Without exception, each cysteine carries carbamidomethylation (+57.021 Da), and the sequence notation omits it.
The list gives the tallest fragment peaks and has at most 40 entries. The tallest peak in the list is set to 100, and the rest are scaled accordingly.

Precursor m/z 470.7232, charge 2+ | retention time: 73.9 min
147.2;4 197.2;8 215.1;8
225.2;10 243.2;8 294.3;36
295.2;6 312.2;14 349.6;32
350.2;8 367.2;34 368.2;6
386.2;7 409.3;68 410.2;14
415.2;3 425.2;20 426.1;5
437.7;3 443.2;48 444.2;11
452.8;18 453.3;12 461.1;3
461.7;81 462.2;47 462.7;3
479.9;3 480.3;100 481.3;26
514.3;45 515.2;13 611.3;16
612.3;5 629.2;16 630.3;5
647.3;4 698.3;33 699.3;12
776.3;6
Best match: ELSMADFK, firm
Mods: none
Theoretical neutral mass: 939.4372 Da
Intensity explained: 77%
Bonds covered: 6 of 7
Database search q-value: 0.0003
Protein match: Glutathione peroxidase (AB1Y20_021877, A0AB34JNL6)
Residues: 49-56
Taxon: Prymnesium parvum
Neutral mass: 939.432 Da
Stretches of unproven order: E1-L2
Fragment assignments: 480.3 -> y4; 461.7 -> p-H2O++; 409.3 -> y3; 443.2 -> b4-H2O; 514.3 -> b5-H2O; 294.3 -> y2; 698.3 -> y6; 349.6 -> y6++; 481.3 -> y4 isotope; 611.3 -> y5; 629.2 -> b6-H2O; 410.2 -> y3 isotope; 312.2 -> b3-H2O; 515.2 -> b5-H2O isotope; 699.3 -> y6 isotope; 444.2 -> b4-H2O isotope; 225.2 -> b2-H2O; 215.1 -> a2; 243.2 -> b2; 776.3 -> b7-H2O; 612.3 -> y5 isotope; 630.3 -> b6-H2O isotope; 647.3 -> b6; 147.2 -> y1; 461.1 -> b4

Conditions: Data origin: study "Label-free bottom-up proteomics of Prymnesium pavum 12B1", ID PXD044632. The sample was taken from Prymnesium parvum. Experimental condition: strain: 12B1; material: lyophilized cell pellet; extract: tryptic peptides (urea/SDS lysate). The protein sample was treated with trypsin for digestion. Tandem mass spectra were obtained on Orbitrap Fusion by means of CID fragmentation. Expect fragment mass errors of up to 0.5 m/z.